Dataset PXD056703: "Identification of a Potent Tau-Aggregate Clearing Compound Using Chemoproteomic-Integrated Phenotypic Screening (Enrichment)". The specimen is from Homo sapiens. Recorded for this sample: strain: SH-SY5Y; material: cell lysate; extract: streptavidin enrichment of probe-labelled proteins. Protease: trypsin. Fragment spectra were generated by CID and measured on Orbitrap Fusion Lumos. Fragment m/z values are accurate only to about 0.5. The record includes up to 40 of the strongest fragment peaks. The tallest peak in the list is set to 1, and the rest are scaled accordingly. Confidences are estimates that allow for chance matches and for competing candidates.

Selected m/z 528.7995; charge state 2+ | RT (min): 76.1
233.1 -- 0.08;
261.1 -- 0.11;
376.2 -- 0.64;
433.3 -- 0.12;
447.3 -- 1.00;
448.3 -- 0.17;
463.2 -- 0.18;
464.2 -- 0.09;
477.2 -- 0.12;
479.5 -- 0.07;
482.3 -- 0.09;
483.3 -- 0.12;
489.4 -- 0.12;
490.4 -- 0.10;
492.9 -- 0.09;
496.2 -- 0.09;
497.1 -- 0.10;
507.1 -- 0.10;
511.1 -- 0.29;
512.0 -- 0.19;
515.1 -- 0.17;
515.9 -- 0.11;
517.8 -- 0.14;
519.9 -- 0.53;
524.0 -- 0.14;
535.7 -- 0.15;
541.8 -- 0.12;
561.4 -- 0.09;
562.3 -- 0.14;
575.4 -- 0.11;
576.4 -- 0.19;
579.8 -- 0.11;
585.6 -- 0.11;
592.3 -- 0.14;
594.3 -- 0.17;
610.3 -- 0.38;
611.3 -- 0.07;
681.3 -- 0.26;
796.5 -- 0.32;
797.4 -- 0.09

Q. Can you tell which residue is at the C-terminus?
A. K = lysine.

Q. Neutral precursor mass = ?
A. 1055.584 Da, obtained as 2 × (m/z − 1.00728).

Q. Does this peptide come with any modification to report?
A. Yes, the peptide bears a TMT 6/10/11-plex tag on K7.

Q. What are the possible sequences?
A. IFDSFAK(tmt)
Confidence: secure

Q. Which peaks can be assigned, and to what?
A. 376.2 y1, 447.3 y2, 594.3 y3, 796.5 y5, 261.1 b2, 463.2 b4, 610.3 b5, 576.4 y3-H2O, 592.3 b5-H2O, 233.1 a2, 681.3 b6 or y4, 519.9 prec-H2O^2, 448.3 y2+i, 611.3 b5+i, 797.4 y5+i

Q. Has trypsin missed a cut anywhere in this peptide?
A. No missed sites.

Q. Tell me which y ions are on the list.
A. y1, y2, y3 and y5.

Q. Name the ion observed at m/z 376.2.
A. The ion observed at m/z 376.2 is y1. It represents the last residue (K), charge 1+.